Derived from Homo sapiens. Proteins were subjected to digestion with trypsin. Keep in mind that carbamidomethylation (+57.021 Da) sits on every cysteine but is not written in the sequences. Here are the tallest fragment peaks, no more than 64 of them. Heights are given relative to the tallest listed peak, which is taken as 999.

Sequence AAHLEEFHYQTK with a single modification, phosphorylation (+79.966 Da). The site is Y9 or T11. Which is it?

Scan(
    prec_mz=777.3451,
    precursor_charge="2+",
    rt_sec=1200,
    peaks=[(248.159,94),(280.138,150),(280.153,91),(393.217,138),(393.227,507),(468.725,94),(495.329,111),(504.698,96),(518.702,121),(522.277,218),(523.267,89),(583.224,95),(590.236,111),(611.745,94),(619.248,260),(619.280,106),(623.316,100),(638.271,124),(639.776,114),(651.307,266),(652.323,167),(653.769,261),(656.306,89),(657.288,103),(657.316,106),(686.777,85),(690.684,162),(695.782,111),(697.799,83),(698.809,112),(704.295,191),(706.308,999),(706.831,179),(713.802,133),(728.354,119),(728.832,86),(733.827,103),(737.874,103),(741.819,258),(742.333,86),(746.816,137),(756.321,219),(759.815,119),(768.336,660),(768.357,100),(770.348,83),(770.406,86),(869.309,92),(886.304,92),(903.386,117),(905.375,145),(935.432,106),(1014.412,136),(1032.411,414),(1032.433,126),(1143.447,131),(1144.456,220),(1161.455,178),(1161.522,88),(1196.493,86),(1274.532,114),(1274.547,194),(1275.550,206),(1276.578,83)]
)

The peptide is AAHLEEFHY(+79.97)QTK; the site is Y9. Y9 accounts for y2 at 248.159 and b10 2+ at 653.769, which T11 cannot do.

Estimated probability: 99%
Assigned peaks:
248.159 → y2
619.248 → y4
756.321 → y5
903.386 → y6
1032.411 → y7
1161.455 → y8
1274.547 → y9
706.308 → y10 2+
741.819 → y11 2+
280.138 → b3
393.227 → b4
522.277 → b5
651.307 → b6
935.432 → b8
653.769 → b10 2+
704.295 → b11 2+
1014.412 → y7-H2O
1143.447 → y8-H2O
1144.456 → y8-NH3
697.799 → y10-NH3 2+
695.782 → b11-NH3 2+
623.316 → a6
728.354 → p-H3PO4 2+
768.336 → p-H2O 2+
1275.550 → y9 isotope